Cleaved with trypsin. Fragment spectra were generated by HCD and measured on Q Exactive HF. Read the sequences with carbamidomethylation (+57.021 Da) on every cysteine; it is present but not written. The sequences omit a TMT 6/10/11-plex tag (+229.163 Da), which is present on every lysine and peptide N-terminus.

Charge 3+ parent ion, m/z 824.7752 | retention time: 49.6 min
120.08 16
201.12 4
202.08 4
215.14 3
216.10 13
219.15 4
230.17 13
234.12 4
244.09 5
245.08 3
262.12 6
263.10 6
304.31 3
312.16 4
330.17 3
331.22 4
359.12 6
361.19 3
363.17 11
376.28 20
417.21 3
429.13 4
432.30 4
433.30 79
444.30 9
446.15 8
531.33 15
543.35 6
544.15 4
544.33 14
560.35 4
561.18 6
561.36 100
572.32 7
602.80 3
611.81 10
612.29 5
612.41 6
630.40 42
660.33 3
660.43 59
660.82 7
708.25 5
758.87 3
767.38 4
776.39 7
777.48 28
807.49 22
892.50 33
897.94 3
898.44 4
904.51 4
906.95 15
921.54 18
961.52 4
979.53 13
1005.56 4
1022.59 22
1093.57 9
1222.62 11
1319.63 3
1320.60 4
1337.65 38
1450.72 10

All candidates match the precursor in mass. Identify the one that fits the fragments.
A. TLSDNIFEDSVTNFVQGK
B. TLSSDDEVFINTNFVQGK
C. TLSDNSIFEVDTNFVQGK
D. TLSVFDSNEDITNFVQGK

TLSVFDSNEDITNFVQGK (D). Count of matched b and y ions: 11 for A, 11 for B, 11 for C and 18 for D.

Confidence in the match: confident
Assigned peaks:
- y1, 376.28
- y2, 433.30
- y3, 561.36
- y4, 660.43
- y5, 807.49
- y6, 921.54
- y7, 1022.59
- b1, 331.22
- b2, 444.30
- b3, 531.33
- b4, 630.40
- b5, 777.48
- b6, 892.50
- b7, 979.53
- b8, 1093.57
- b9, 1222.62
- b10, 1337.65
- b11, 1450.72
- y3-H2O, 543.35
- y3-NH3, 544.33
- y6-NH3, 904.51
- y7-NH3, 1005.56
- b7-H2O, 961.52
- b10-H2O, 1319.63
- LS internal, 201.12
- SN internal, 202.08
- IT internal, 215.14
- TN internal, 216.10
- NF-CO internal, 234.12
- NE internal, 244.09
- ED internal, 245.08
- NF internal, 262.12
- FD internal, 263.10
- DIT-H2O internal, 312.16
- DIT internal, 330.17
- NED internal, 359.12
- NFV internal, 361.19
- TNF internal, 363.17
- DSNE internal, 446.15
- imm F, 120.08
- whole tag, 230.17